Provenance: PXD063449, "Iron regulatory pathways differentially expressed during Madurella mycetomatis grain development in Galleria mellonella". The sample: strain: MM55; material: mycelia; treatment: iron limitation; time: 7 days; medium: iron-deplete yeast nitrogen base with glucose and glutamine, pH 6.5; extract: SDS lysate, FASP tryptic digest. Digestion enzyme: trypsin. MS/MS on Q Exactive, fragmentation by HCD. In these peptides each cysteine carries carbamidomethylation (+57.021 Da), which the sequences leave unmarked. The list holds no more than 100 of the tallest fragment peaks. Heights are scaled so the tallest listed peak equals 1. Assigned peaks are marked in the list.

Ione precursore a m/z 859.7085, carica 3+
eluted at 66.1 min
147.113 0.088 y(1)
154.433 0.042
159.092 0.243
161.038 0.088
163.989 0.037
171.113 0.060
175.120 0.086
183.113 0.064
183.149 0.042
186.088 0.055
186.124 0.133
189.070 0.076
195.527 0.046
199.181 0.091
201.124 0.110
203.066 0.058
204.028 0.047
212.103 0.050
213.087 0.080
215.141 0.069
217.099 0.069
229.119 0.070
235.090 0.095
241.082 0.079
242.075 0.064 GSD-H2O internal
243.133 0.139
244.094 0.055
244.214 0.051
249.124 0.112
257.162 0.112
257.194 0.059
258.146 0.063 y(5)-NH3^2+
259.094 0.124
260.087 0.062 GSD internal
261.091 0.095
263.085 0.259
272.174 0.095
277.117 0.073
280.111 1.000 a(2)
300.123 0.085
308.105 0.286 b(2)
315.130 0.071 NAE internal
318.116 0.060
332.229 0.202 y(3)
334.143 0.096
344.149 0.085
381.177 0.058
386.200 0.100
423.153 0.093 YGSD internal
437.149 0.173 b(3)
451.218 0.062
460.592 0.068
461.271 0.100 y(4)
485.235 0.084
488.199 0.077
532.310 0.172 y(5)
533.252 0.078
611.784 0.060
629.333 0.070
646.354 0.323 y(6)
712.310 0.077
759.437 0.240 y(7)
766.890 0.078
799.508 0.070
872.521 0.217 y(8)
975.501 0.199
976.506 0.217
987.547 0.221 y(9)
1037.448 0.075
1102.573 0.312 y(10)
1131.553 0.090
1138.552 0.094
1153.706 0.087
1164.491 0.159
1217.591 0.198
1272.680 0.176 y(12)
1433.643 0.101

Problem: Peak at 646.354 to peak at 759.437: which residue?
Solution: The residue mass of leucine or isoleucine (L/I) is 113.084, which matches the gap of 113.083.

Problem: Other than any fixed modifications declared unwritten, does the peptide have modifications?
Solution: None to report.

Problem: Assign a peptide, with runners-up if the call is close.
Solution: CFEGMEEYGSDGLDDLINAEGKK
Reliability: 0.99

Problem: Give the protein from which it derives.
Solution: Cys-Gly metallodipeptidase dug1 (MMYC01_205221, A0A175W7S5), residues 160 to 182.